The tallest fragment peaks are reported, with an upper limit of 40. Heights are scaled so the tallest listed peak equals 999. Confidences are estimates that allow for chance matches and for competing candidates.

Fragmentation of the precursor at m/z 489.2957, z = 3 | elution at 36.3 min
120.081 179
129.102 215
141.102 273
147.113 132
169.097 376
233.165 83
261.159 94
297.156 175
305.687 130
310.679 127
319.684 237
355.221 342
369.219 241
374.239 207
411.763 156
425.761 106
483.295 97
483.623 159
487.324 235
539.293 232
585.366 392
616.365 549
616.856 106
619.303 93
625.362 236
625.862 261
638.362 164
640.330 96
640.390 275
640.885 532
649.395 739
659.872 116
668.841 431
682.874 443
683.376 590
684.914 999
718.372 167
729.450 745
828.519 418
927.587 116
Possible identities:
1) PAQGGKVVLELGGLK, 0.99
Mods: none; Backbone bonds with an ion: 10 of 14; Order not shown by the fragments: G4-K6, G12-L14
Assigned peaks: 147.113: y1 | 374.239: y4 | 487.324: y5 | 616.365: y6 | 729.450: y7 | 828.519: y8 | 927.587: y9 | 585.366: y12^2+ | 649.395: y13^2+ | 684.914: y14^2+ | 169.097: b2 | 297.156: b3 | 539.293: b6 | 638.362: b7 | 319.684: b7^2+ | 369.219: b8^2+ | 425.761: b9^2+ | 129.102: y1-18 | 640.390: y13-18^2+ | 640.885: y13-17^2+ | 310.679: b7-18^2+ | 141.102: a2 | 483.295: prec-18^3+ | 483.623: prec-17^3+

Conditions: Conditions of this sample: run type: standard. The fragmentation method was HCD. Source: synthetic peptides.